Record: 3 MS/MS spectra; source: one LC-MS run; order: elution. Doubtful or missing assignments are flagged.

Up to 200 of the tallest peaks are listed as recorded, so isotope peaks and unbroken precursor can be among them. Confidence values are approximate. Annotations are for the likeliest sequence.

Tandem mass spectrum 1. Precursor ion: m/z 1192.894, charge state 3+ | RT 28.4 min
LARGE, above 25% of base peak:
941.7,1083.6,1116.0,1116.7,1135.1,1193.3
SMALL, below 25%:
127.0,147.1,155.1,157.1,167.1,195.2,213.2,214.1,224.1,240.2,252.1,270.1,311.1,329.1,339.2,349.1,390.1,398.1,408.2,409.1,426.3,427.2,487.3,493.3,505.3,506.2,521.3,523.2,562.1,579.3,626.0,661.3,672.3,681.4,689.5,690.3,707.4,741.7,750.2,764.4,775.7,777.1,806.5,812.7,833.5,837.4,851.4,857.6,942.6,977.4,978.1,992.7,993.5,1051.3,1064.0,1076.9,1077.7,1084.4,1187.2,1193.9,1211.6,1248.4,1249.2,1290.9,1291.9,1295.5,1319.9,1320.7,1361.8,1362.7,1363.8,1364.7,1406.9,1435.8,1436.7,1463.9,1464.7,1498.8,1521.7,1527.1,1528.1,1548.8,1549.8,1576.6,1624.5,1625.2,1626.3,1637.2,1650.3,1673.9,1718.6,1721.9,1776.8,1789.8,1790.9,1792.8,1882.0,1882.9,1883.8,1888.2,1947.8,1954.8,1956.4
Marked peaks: 349.1 (y3), 806.5 (y7), 1361.8 (y14), 681.4 (y14²⁺), 1498.8 (y15), 750.2 (y15²⁺), 1076.9 (y23²⁺), 1248.4 (y27²⁺), 1291.9 (y28²⁺), 1528.1 (y34²⁺), 1576.6 (y35²⁺), 1051.3 (y35³⁺), 1083.6 (y36³⁺), 1116.0 (y37³⁺), 1135.1 (y38³⁺), 329.1 (b4), 426.3 (b5), 523.2 (b6), 764.4 (b9), 812.7 (b20²⁺), 214.1 (b3-H2O), 311.1 (b4-H2O), 408.2 (b5-H2O), 505.3 (b6-H2O), 977.4 (y20²⁺ or b12-H2O), 1187.2 (parent-H2O³⁺), 427.2 (b5 iso1), 1362.7 (y14 iso1)
Assignment: SSGPPPPSGSSGSEAAAGAAAPASQ[Deamidated]HPATGTGAVQTEAMK, 0.50 / SSGPPPPSGSSGSEAAAGAAAPASQHPATGTGAVQTEAMK selected as M+1, 0.40
The extra dalton could be deamidation or an isotope peak.

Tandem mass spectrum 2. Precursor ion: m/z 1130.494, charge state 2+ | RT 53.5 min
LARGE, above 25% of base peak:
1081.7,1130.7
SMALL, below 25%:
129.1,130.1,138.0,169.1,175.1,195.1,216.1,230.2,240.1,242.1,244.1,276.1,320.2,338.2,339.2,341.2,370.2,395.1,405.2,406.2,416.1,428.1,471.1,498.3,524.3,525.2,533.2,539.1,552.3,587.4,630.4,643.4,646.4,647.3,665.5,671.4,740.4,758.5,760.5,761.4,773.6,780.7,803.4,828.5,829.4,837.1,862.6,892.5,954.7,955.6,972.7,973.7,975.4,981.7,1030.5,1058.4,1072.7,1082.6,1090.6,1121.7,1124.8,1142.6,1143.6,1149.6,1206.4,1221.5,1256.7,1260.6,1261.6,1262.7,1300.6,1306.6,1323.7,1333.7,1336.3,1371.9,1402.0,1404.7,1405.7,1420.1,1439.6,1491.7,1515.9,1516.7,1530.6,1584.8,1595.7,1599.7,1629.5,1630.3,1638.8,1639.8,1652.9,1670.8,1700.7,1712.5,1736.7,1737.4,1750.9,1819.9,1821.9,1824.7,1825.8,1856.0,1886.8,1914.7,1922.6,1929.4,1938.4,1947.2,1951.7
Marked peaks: 175.1 (y1), 276.1 (y2), 405.2 (y3), 533.2 (y4), 646.4 (y5), 761.4 (y6), 862.6 (y7), 975.4 (y8), 1149.6 (y10), 1030.5 (y18²⁺), 338.2 (b3), 524.3 (b5), 671.4 (b6), 758.5 (b7), 829.4 (b8), 1333.7 (y12-H3PO4), 1404.7 (y13-H3PO4), 1491.7 (y14-H3PO4), 1638.8 (y15-H3PO4), 981.7 (y18-H3PO4²⁺), 320.2 (b3-H2O), 740.4 (b7-H2O), 1300.6 (b13-H3PO4), 1886.8 (b18-H3PO4), 643.4 (a6), 1081.7 (parent-H3PO4²⁺), 1121.7 (parent-H2O²⁺), 525.2 (b5 iso1), 647.3 (y5 iso1), 1405.7 (y13-H3PO4 iso1), 1639.8 (y15-H3PO4 iso1)
Assignment: SLHGEFSAS[Phospho]DSSLTDIQETR, 0.85 / SLHGEFSASDSS[Phospho]LTDIQETR, 0.05
The site of the modification is ambiguous.

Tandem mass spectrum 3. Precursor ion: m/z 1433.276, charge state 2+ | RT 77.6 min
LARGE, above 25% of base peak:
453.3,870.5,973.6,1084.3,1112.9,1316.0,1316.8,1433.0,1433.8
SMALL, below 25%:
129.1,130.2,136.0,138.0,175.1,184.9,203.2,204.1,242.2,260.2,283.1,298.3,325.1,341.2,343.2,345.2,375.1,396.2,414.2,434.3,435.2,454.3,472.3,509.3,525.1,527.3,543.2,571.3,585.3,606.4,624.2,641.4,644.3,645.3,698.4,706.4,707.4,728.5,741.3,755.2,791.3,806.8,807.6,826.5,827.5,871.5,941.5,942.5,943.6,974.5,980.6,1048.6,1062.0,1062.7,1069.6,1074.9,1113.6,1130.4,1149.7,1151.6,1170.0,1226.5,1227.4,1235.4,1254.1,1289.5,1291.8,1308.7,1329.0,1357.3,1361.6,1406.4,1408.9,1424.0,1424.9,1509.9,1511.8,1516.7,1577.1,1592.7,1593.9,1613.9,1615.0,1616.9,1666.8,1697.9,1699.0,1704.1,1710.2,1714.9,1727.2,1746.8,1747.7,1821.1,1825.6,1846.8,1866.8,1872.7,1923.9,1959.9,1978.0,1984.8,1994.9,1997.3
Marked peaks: 260.2 (y2), 434.3 (y4), 644.3 (y6), 870.5 (y8), 941.5 (y9), 1069.6 (y10), 1408.9 (y13), 1509.9 (y14), 1697.9 (y16), 1084.3 (y20²⁺), 1112.9 (y21²⁺), 1170.0 (y22²⁺), 1226.5 (y23²⁺), 414.2 (b5), 527.3 (b6), 641.4 (b7), 698.4 (b8), 1923.9 (b19), 129.1 (y1-H2O), 242.2 (y2-H2O), 283.1 (b4-H2O), 396.2 (b5-H2O), 509.3 (b6-H2O), 624.2 (b7-NH3), 1149.7 (b12-H2O), 1978.0 (b20-NH3), 1424.0 (parent-H2O²⁺), 645.3 (y6 iso1), 871.5 (y8 iso1), 942.5 (y9 iso1), 1699.0 (y16 iso1)
Assignment: AAGTLLNGPPQFSTTPEIKAPEPLSSLK selected as M+1, 0.98

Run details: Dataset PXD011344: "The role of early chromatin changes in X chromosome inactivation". The biological material was derived from Mus musculus. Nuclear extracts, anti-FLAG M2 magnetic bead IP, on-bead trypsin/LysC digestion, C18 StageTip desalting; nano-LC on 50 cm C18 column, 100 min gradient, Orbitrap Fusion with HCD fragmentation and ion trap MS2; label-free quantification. Sample details: strain: TX1072 female embryonic stem cell line or derived clone; material: embryonic stem cell nuclear extract; extract: anti-FLAG immunoprecipitation, on-bead digest. Proteins were cut into peptides with trypsin. Run on Orbitrap Fusion, fragmented with HCD. Low-resolution MS/MS; allow 0.5 m/z on fragment masses.